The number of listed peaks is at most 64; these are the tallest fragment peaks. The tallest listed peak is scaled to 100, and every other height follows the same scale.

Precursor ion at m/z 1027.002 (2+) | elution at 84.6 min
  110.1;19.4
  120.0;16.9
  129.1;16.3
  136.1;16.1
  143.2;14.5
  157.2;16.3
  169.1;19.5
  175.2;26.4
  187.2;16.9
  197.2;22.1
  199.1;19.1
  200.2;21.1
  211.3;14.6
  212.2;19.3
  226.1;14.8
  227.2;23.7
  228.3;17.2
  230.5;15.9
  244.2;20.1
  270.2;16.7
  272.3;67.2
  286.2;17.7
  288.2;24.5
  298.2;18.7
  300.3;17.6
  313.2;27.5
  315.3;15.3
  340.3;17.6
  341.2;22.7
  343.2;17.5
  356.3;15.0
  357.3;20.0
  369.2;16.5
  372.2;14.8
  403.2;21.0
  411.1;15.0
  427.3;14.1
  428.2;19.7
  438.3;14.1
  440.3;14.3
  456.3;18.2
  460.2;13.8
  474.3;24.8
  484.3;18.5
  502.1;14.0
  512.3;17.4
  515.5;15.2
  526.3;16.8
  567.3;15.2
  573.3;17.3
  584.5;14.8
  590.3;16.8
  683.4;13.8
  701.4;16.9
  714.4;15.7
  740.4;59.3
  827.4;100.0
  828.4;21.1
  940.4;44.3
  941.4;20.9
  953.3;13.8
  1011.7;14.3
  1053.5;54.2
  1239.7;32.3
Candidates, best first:
* DDN(deam)GVAQLWLISPQGGEPR [good]
Monoisotopic mass: 2051.9912 Da; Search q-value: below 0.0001; Order taken from the database: D1-G4, P13-E17
Identified fragments: y1+ at 175.2, y2+ at 272.3, y7+ at 740.4, y8+ at 827.4, y9+ at 940.4, y10+ at 1053.5, y11+ at 1239.7, b4+ at 403.2, b5+ at 502.1, b6+ at 573.3, b7+ at 701.4, y1-H2O+ at 157.2, b7-H2O+ at 683.4, a5+ at 474.3, y8+ M+1 at 828.4, y9+ M+1 at 941.4

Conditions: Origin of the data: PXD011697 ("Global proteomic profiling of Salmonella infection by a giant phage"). Sample species: Salmonella phage SPN3US. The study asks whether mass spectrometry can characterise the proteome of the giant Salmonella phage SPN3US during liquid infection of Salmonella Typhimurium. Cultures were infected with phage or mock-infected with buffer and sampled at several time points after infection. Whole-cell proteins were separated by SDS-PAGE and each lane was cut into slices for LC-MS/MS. Sample conditions: material: cells; medium: M9CA medium with glucose. Peptides were generated by digestion with trypsin. Data were collected on Orbitrap Fusion Lumos. The fragment scans are low resolution (about ±0.5 m/z).